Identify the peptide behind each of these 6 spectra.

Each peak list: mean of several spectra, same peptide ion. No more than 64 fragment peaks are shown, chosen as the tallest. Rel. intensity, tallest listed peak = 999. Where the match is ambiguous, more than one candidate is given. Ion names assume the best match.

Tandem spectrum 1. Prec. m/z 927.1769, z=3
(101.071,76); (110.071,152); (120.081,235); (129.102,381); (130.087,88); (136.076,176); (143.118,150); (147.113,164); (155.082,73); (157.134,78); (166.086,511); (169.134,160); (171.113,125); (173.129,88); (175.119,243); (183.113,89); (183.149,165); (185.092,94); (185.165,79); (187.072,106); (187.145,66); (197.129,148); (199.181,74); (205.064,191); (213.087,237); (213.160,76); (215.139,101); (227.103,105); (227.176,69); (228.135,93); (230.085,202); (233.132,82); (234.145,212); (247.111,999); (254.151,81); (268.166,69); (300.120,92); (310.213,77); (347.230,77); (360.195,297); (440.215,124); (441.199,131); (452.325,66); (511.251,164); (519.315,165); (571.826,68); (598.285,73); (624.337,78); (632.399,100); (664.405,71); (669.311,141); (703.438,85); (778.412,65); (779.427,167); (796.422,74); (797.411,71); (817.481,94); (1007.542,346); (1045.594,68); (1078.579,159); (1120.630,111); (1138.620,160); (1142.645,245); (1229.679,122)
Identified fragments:
147.113: y1+
234.145: y2+
347.230: y3+
519.315: y5+
632.399: y6+
703.438: y7+
817.481: y8+
1045.594: y10+
1142.645: y11+
571.826: y11++
1229.679: y12+
247.111: b2+
360.195: b3+
1138.620: b10+
129.102: y1-H2O+
130.087: y1-NH3+
183.113: b2-CH4SO+
300.120: int(SPD)
440.215: int(PDLN)
441.199: int(PEVD)
452.325: int(IPLK)
511.251: int(PDLNA)
624.337: int(PDLNAL)
664.405: int(PLKPEV)
669.311: int(PEVDID)
Call: VM(ox)IPLKPEVDIDALSPDLNALTAISK - 0.99
Modifications: oxidation on M2
Bond coverage: 13 of 25
Taxon: Escherichia coli

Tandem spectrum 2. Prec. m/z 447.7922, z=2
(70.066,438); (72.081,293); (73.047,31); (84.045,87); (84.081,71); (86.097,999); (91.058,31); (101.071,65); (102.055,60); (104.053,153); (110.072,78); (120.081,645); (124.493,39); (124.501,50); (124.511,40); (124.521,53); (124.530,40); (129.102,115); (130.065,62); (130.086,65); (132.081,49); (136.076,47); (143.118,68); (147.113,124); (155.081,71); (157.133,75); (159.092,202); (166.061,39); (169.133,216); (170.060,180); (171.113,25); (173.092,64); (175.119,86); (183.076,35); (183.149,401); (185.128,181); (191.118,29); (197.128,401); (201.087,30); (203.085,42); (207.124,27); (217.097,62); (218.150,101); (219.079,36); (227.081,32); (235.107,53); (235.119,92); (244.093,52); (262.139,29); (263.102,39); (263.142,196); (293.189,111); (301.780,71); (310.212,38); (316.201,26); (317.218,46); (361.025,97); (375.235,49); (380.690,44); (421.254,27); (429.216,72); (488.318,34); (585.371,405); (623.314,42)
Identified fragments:
175.119: y1+
375.235: y3+
488.318: y4+
585.371: y5+
293.189: y5++
197.128: b2+
310.212: b3+
169.133: a2+
70.066: P immonium
72.081: V immonium
86.097: L/I immonium
Call: VPIPIISR - 0.99
Modifications: none
Bond coverage: 5 of 7
Taxon: Escherichia coli

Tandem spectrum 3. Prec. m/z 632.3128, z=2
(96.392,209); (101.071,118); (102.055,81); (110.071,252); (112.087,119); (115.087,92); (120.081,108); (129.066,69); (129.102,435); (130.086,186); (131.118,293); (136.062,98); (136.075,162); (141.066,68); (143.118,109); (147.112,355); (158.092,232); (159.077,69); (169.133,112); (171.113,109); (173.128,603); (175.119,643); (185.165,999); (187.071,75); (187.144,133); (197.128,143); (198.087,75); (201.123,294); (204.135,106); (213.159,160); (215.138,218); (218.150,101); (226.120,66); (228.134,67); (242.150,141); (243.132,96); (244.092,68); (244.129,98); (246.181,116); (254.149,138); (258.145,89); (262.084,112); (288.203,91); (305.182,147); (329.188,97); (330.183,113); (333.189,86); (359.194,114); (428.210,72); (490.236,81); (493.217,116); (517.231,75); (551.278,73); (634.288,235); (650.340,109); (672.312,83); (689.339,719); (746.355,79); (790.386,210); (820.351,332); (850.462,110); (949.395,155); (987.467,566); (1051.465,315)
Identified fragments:
175.119: y1+
333.189: y3+
493.217: y4+
689.339: y6+
790.386: y7+
1051.465: y10+
213.159: b2+
158.092: y1-NH3+
987.467: y10-CH4SO+
517.231: y10-H2O++
185.165: a2+
228.134: int(IGG)
262.084: int(GGM(ox))
112.087: R-NH3 immonium
Call: VIGGM(ox)TPVC(cam)SAR - 0.99
Modifications: oxidation on M5 and carbamidomethylation on C9
Bond coverage: 6 of 11
Taxon: Escherichia coli

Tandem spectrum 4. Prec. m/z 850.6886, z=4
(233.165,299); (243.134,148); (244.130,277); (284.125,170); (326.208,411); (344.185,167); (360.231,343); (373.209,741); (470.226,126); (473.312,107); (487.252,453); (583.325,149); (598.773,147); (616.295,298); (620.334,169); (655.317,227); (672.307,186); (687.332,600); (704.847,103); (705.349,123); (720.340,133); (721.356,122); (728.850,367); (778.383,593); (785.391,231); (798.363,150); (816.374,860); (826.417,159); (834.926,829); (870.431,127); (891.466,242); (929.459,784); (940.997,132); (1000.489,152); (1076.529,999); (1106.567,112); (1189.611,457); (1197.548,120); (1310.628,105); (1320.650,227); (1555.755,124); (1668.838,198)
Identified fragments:
373.209: y3+
487.252: y4+
244.130: y4++
616.295: y5+
687.332: y6+
816.374: y7+
929.459: y8+
1076.529: y9+
1189.611: y10+
1320.650: y11+
360.231: b3+
473.312: b4+
721.356: b13++
1555.755: b14+
778.383: b14++
1668.838: b15+
834.926: b15++
891.466: b16++
940.997: b17++
470.226: y4-NH3+
798.363: y7-H2O+
826.417: b15-NH3++
243.134: int(LE)
Call: VIFLTGQVEDHMANLIVAQMLFLEAENPEK - 0.99
Modifications: none
Bond coverage: 16 of 29
Taxon: Escherichia coli

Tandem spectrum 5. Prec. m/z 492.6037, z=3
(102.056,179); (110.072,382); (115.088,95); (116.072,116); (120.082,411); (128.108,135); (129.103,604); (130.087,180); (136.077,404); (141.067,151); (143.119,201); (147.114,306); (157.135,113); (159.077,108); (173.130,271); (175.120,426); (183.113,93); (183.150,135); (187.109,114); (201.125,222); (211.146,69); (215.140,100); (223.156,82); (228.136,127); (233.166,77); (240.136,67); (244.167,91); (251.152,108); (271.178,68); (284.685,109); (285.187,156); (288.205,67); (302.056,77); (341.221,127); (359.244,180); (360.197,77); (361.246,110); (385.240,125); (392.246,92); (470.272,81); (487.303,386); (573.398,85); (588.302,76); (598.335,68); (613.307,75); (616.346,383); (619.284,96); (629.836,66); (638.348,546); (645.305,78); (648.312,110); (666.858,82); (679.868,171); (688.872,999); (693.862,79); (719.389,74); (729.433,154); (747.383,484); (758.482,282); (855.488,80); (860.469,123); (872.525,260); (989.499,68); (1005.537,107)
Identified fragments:
175.120: y1+
288.205: y2+
359.244: y3+
487.303: y4+
616.346: y5+
729.433: y6+
1005.537: y8+
638.348: y10++
688.872: y11++
201.125: b2+
747.383: b6+
860.469: b7+
271.178: y2-NH3+
470.272: y4-NH3+
598.335: y5-H2O+
629.836: y10-NH3++
679.868: y11-H2O++
183.113: b2-H2O+
173.130: a2+
719.389: a6+
102.056: E immonium
120.082: F immonium
Call: VTNRFEIEQAIR - 0.99
Modifications: none
Bond coverage: 9 of 11
Taxon: Escherichia coli

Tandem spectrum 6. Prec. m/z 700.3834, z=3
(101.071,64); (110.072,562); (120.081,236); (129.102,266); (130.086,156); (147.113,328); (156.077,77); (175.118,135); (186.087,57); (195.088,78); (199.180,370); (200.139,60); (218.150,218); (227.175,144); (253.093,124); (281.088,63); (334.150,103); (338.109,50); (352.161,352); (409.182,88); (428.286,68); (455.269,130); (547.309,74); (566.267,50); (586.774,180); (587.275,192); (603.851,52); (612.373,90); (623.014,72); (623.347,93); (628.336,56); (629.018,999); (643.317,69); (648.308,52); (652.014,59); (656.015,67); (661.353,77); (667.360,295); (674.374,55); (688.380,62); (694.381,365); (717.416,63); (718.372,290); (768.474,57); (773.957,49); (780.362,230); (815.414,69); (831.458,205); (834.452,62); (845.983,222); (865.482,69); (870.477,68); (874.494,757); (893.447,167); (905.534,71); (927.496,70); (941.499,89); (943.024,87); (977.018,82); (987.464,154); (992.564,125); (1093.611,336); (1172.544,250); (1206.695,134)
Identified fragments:
147.113: y1+
218.150: y2+
428.286: y4+
612.373: y6+
768.474: y7+
905.534: y8+
992.564: y9+
1093.611: y10+
547.309: y10++
1206.695: y11+
603.851: y11++
717.416: y13++
773.957: y14++
845.983: y16++
874.494: y17++
943.024: y18++
629.018: y18+++
667.360: y19+++
352.161: b3+
409.182: b4+
780.362: b8+
893.447: b9+
941.499: b18++
977.018: b19++
129.102: y1-H2O+
130.086: y1-NH3+
200.139: y2-H2O+
865.482: y17-H2O++
334.150: b3-H2O+
648.308: b7-H2O+
694.381: p-H2O+++
195.088: int(HG)
199.180: int(IL-CO)
227.175: int(IL)
253.093: int(DH)
110.072: H immonium
Call: VDHGGSINILTSHRPSPLAK - 0.99
Modifications: none
Bond coverage: 16 of 19
Taxon: Escherichia coli

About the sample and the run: Species of origin: Escherichia coli. Method used for fragmentation: HCD.